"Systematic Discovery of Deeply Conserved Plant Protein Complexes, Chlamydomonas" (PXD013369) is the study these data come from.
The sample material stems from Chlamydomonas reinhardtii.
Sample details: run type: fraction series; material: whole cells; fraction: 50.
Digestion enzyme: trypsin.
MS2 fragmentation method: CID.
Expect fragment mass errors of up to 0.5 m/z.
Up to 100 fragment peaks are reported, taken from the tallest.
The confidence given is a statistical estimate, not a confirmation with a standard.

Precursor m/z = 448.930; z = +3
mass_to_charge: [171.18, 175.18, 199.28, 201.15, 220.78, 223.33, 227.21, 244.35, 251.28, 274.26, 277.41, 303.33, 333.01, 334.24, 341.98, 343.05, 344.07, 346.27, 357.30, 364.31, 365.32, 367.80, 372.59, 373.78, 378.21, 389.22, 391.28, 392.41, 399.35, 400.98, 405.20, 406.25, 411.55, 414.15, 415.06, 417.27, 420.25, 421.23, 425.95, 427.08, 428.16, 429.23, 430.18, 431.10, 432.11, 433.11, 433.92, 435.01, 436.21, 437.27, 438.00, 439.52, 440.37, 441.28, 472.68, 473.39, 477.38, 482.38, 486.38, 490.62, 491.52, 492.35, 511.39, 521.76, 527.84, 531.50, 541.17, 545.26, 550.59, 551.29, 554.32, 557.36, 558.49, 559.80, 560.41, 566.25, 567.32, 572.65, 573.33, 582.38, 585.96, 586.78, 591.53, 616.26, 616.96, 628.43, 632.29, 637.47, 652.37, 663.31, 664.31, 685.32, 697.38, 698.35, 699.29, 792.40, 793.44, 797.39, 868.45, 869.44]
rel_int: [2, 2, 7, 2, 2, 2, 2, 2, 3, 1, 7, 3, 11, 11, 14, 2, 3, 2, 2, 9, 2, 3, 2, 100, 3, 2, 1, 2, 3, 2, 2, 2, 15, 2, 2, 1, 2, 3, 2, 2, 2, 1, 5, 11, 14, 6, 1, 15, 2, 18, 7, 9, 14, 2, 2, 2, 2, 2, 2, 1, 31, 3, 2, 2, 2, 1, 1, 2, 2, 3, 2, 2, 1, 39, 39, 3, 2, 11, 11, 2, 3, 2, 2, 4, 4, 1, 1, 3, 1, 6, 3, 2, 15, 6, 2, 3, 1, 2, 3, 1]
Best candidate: LLHLADELHKR - high, 99%
Modifications: none
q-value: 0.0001
Measured neutral mass: 1343.768 Da
Fragment annotation: y(1) 175.18, a(2) 199.28, b(2) 227.21, y(2) 303.33, y(5)(2+) 341.98, b(3)-H2O 346.27, b(3) 364.31, b(3) M+1 365.32, y(9)(3+) 373.78, y(6)(2+) 399.35, y(10)(3+) 411.55, y(7)(2+) 435.01, y(3) 440.37, y(3) M+1 441.28, b(4) 477.38, y(8)(2+) 491.52, y(9)(2+) 559.80, b(10)(2+) 585.96, b(6) 663.31, b(6) M+1 664.31, b(7) 792.40, b(7) M+1 793.44, y(7) 868.45, y(7) M+1 869.44